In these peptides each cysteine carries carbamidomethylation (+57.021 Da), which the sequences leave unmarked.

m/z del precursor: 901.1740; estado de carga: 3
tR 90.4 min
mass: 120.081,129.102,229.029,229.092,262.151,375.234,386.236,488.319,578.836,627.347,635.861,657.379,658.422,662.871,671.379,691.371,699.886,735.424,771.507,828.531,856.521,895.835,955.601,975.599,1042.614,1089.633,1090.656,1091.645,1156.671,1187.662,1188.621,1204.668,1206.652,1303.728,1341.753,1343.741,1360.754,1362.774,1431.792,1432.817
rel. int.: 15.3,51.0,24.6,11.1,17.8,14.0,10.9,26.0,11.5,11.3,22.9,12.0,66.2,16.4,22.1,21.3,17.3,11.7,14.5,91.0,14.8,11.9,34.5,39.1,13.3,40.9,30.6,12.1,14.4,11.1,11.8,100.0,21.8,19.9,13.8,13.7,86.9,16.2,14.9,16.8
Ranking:
  KTGVKGLTAVSNNAGVDNFGLGLLLRS (99%)
Elemental formula: C118H201N35O37
Calculated monoisotopic mass: 2700.4923 Da
Matched intensity: 79%
Bond coverage: 17 of 26
Protein: Succinyl-CoA:3-ketoacid coenzyme A transferase 1, mitochondrial (OXCT1, P55809)
Taxon: Homo sapiens
Annotation: Imm-F 120.08 | internal-NN 229.09 | y2 262.15 | y3 375.23 | b4 386.24 | y4 488.32 | b12 2+ 578.84 | b13-NH3 2+ 627.35 | b13 2+ 635.86 | y6 658.42 | b14-NH3 2+ 662.87 | b14 2+ 671.38 | b15-NH3 2+ 691.37 | b15 2+ 699.89 | y7 771.51 | y8 828.53 | b9 856.52 | b10 955.60 | y9 975.60 | b11 1042.61 | y10 1089.63 | b12 1156.67 | y11-NH3 1187.66 | y11 1204.67 | y12 1303.73 | b14 1341.75 | y13-NH3 1343.74 | y13 1360.75 | y14 1431.79

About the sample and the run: The sample originates from Homo sapiens. Experimental condition: material: frontal cortex; clinical group: Alzheimer's disease. Digestion protease: Lys-N. These are HCD spectra acquired on Orbitrap Eclipse.